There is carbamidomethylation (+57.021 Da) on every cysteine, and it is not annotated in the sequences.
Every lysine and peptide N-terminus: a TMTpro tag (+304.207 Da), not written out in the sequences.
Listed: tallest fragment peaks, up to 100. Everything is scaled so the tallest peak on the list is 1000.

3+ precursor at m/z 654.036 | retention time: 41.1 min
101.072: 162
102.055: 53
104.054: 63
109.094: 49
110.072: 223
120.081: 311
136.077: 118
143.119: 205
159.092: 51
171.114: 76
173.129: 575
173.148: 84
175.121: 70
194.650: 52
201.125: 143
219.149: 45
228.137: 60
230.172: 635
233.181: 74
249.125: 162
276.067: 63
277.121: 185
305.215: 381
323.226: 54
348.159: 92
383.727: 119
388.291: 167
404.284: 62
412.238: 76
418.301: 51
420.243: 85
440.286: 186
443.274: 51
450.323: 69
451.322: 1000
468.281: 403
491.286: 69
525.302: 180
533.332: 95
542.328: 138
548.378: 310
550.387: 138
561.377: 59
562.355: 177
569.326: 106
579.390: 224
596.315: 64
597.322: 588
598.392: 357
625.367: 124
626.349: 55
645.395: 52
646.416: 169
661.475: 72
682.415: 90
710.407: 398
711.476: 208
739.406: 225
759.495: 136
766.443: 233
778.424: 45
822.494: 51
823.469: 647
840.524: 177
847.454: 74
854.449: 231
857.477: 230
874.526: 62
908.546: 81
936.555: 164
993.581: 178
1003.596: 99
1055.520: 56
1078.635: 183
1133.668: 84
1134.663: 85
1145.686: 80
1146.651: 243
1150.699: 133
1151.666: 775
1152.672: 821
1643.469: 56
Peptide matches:
  YGQLGLGIDCQK [secure]
Modified residues: only the fixed ones; Bonds covered: 10 of 11; Organism: Mus musculus; Observed mass: 1959.086 Da; Stretches of unproven order: Q3-L4
Marked peaks: y1+ (451.322), b5+ (823.469), b1+ (468.281), tag ion (305.215), b4+ (766.443), y4+ (854.449), y3+ (739.406), y2+ (579.390), a1+ (440.286), b2+ (525.302), b7+ (993.581), y2-NH3+ (562.355), b6+ (936.555), imm Q (101.072), a3+ (625.367), imm Y (136.077), y7++ (569.326), internal GLG (228.137)

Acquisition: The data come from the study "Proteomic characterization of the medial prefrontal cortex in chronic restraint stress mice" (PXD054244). The sample was prepared from Mus musculus. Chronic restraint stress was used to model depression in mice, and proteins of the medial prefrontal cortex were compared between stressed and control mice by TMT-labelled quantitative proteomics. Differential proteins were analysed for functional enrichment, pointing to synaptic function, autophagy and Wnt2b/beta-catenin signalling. The sample: material: medial prefrontal cortex. The protein sample was treated with trypsin for digestion. Instrument | Orbitrap Fusion Lumos.